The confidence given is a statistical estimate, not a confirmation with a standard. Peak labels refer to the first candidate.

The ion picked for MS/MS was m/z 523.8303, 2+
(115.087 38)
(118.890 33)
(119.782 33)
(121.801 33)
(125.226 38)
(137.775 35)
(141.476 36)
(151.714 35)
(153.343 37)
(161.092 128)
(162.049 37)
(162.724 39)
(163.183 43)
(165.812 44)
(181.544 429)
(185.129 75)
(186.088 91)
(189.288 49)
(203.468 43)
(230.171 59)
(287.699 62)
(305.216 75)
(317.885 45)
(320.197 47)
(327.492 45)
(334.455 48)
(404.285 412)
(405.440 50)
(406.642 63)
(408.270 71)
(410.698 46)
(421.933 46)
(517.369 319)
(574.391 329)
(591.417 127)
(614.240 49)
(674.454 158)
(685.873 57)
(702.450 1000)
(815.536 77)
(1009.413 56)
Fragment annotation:
| m/z | ion |
|---|---|
| 161.092 | y2 |
| 185.129 | internal-LA |
| 186.088 | internal-GQ |
| 305.216 | intact tag |
| 404.285 | b1 |
| 517.369 | b2 |
| 574.391 | b3 |
| 674.454 | a4 |
| 702.450 | b4 |
| 815.536 | b5 |
Proposed peptide: (tmtpro)-VLGQLAAA (prob. 0.99)
PTMs: a TMTpro tag on the N-terminus
Chemical formula: C41[13C]7H84N10[15N]2O13
Calculated mass: 1045.6456 Da
Bond coverage: 6 of 7
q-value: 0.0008

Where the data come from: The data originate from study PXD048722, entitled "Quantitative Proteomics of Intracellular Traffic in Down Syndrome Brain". The sample was obtained from Mus musculus. Sample details: strain: Ts65Dn x B6C3F1 offspring; material: cerebral cortex synaptic fraction; extract: Triton-insoluble synaptic fraction. The digesting enzyme was trypsin. Acquired on Orbitrap Fusion.